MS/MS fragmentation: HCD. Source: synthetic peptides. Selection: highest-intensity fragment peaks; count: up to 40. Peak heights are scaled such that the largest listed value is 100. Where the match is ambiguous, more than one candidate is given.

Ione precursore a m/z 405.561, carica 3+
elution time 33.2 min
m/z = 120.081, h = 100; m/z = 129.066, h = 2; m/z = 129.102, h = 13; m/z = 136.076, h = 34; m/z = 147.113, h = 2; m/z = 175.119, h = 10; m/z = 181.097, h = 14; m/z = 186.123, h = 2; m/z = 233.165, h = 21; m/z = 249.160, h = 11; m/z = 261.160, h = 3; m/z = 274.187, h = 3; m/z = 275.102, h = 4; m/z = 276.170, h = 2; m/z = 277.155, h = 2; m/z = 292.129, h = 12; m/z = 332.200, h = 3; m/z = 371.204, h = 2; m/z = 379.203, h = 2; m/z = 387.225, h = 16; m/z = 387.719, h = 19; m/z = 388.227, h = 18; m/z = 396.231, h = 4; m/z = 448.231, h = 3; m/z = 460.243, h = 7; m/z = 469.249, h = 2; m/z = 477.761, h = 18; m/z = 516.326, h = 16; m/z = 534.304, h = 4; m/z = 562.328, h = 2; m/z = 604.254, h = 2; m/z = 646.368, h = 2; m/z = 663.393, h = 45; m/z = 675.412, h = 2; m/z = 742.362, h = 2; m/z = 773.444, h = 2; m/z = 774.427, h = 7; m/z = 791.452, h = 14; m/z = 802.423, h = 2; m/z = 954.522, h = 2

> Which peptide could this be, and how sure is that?
FLYQFKNVR
Match confidence: 0.99

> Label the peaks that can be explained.
  120.08 imm F
  136.08 imm Y
  175.12 y1
  233.17 a2
  249.16 int(LY-CO)
  261.16 b2
  274.19 y2
  276.17 int(FK)
  277.16 int(LY)
  292.13 int(YQ)
  332.20 y5²⁺
  371.20 y3-NH3
  387.72 y6-NH3²⁺
  388.23 y3
  396.23 y6²⁺
  469.25 y7-NH3²⁺
  477.76 y7²⁺
  516.33 y4
  534.30 y8²⁺
  646.37 y5-NH3
  663.39 y5
  774.43 y6-NH3
  791.45 y6
  954.52 y7